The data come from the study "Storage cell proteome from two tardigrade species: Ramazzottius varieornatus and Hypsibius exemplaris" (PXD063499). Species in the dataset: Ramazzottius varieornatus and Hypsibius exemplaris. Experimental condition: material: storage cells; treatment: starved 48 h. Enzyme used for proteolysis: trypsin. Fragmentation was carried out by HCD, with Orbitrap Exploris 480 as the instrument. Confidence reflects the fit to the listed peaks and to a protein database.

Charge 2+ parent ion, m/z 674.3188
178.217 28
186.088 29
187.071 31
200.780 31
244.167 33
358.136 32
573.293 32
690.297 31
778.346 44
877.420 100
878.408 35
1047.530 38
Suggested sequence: NADGIVAW[Dioxidation]ANER
Conf.: 35%
Next best: something else, 65%
What each peak is:
178.217 28 n/a
186.088 29 b2
187.071 31 int. AD
200.780 31 n/a
244.167 33 n/a
358.136 32 b4
573.293 32 n/a
690.297 31 y5-NH3
778.346 44 y6
877.420 100 y7
878.408 35 n/a
1047.530 38 y9